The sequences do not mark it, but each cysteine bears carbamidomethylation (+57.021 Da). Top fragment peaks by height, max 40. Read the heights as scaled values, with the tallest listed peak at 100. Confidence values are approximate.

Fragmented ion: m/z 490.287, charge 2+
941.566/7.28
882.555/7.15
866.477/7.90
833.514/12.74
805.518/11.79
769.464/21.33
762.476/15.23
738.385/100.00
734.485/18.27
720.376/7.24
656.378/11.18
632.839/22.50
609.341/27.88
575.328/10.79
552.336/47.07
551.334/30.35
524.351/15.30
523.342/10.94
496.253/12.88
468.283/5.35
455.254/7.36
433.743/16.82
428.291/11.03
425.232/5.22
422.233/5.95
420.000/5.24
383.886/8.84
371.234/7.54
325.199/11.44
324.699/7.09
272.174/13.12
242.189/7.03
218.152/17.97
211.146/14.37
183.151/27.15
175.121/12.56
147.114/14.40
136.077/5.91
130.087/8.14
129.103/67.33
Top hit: LKELSSFR
Conf.: confident, 99%
Mods: none
Elemental formula: C44H74N12O13
Share of listed intensity explained: 30%
Bonds covered: 5 of 7
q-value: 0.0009
Precursor neutral mass: 978.559 Da
Order taken from the database: S5-F7
Assignments: 738.385 y6; 609.341 y5; 433.743 y7++; 496.253 y4; 175.121 y1; 866.477 y7; 371.234 b3; 720.376 y6-H2O; 242.189 b2; 425.232 y7-NH3++

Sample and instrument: The peptides come from proteins digested with trypsin. Spectra were acquired by HCD fragmentation; the instrument was Orbitrap Fusion Lumos.